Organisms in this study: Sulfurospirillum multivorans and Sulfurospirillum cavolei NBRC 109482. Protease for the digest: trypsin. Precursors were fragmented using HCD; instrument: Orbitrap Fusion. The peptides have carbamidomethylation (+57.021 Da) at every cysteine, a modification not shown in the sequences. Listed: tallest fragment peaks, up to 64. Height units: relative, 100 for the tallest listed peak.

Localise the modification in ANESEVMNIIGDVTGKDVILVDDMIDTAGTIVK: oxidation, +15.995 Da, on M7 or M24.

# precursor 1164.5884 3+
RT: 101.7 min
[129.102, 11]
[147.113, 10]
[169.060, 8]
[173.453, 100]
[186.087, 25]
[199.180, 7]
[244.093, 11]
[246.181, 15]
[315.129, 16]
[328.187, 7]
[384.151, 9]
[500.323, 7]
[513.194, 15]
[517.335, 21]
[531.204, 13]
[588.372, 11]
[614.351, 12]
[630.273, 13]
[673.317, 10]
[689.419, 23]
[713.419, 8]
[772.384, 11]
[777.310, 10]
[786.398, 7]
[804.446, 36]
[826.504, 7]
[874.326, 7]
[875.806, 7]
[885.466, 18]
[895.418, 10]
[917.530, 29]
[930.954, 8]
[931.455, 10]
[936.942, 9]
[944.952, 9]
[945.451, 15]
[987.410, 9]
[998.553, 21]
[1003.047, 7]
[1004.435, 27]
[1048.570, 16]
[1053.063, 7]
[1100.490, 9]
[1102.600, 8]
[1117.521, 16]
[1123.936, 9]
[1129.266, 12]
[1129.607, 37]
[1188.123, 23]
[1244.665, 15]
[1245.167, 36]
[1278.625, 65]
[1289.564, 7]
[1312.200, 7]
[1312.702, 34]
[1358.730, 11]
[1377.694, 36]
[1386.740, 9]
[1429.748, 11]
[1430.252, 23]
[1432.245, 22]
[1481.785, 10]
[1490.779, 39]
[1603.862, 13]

site: M7 | peptide: ANESEVM[Oxidation]NIIGDVTGKDVILVDDMIDTAGTIVK. The site that agrees with y12 at 1278.625, y13 at 1377.694 and y14 at 1490.779 is M7 and not M24.

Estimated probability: 99%
Explained peaks:
ion	m/z
y1-H2O	129.102
y1	147.113
b2-NH3	169.060
b2	186.087
internal NE	244.093
y2	246.181
b3	315.129
internal DVI	328.187
b4-H2O	384.151
b5-H2O	513.194
y5	517.335
b5	531.204
y6	588.372
b6	630.273
y7	689.419
b7	777.310
y8	804.446
b8-NH3	874.326
b17(2+)	895.418
y9	917.530
b18(2+)	944.952
b18(2+) iso1	945.451
b9-NH3	987.410
b9	1004.435
y10	1048.570
b10-NH3	1100.490
b10	1117.521
y23(2+)	1188.123
y24(2+)	1244.665
y24(2+) iso1	1245.167
y12	1278.625
b12	1289.564
y13	1377.694
y14	1490.779
y15	1603.862